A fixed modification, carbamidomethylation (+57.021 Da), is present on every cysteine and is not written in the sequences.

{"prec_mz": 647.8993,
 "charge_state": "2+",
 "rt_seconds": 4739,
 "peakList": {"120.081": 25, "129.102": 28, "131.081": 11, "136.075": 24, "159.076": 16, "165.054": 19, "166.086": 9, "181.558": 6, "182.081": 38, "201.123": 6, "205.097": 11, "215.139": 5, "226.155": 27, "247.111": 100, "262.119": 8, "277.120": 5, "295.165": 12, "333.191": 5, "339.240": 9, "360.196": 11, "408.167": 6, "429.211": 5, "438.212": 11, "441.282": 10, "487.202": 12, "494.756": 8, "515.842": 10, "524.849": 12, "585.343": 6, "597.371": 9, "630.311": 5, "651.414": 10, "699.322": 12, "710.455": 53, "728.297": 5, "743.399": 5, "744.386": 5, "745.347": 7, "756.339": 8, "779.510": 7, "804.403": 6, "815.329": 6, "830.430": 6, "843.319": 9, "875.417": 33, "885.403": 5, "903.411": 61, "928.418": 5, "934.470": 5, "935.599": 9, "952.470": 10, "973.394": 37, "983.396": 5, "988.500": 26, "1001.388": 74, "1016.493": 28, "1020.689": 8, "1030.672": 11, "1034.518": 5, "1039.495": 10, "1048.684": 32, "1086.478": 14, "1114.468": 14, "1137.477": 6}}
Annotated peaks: a2 129.102, y2 247.111, int LPK 339.240, y3 360.196, b11-H2O(2+) 515.842, b11(2+) 524.849, y5 585.343, b7 597.371, b8 710.455, b10 935.599, a11 1020.689, b11-H2O 1030.672, b11 1048.684
Top candidate: VGIKGAALPKLPM, more likely than not
Precursor neutral mass: 1293.784 Da

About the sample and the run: The sample is from Homo sapiens. Digestion of the proteins employed chymotrypsin. Instrument used: Orbitrap Eclipse. Fragmentation used: HCD.